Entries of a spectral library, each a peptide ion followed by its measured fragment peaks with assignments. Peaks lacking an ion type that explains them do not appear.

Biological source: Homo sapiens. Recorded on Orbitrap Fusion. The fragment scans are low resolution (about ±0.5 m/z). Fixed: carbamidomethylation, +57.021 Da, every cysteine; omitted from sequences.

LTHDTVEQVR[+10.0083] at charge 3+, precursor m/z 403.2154
110.2	361	immonium H
167.1	395	y1-H2O
185.1	866	y1
187.2	104	a2
266.2	206	y2-H2O
284.2	443	y2
352.2	144	b3
394.3	160	y3-H2O
395.2	340	y3-NH3
412.3	812	y3
413.3	99	y3 isotope
467.2	256	b4
523.3	480	y4-H2O
541.3	999	y4
542.3	249	y4 isotope
550.3	261	b5-H2O
551.3	111	b5-H2O isotope
568.3	291	b5
569.2	91	b5 isotope
640.4	89	y5
741.4	101	y6
856.4	201	y7
Match confidence: 99%

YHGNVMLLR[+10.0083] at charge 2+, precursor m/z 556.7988
110.1	548	immonium H
185.1	285	y1
273.2	215	a2
298.2	62	y2
301.2	437	b2
358.2	63	b3
475.3	453	y8++
542.4	104	y4
641.4	84	y5
738.5	143	y6-NH3
739.5	62	y6-NH3 isotope
755.5	123	y6
798.4	72	b7-NH3
812.5	999	y7
813.5	382	y7 isotope
Match confidence: 99%

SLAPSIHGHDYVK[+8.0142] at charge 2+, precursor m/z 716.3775
136.1	64	immonium Y
137.2	330	y1-H2O
155.1	367	y1
173.1	954	a2
201.1	999	b2
244.0	63	a3
254.2	193	y2 or b3-H2O
272.1	246	b3
417.3	138	y3
432.4	144	y7++
488.9	105	y8++
532.4	188	y4 or y9++
581.0	769	y10++
616.5	263	y11++
669.3	106	y5
709.3	111	y6-NH3
726.4	436	y6
727.4	131	y6 isotope
863.4	487	y7
864.4	160	y7 isotope
976.5	91	y8
1015.5	86	b10
1063.6	196	y9
1064.6	97	y9 isotope
1142.6	69	y10-H2O
1160.6	602	y10
1161.6	359	y10 isotope
1231.6	166	y11
1232.6	135	y11 isotope
Match confidence: 99%

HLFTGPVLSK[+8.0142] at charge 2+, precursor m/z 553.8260
120.1	999	immonium F
137.1	519	y1-H2O
155.1	245	y1
223.1	635	a2
242.1	303	y2
251.1	516	b2
355.2	283	y3
380.1	221	b3-H2O
398.2	99	b3
551.3	100	y5
556.2	237	b5
608.4	168	y6
691.3	90	y7-H2O
709.4	134	y7
752.4	222	b7
856.4	336	y8
857.4	161	y8 isotope
969.5	169	y9
970.4	91	y9 isotope
Match confidence: 99%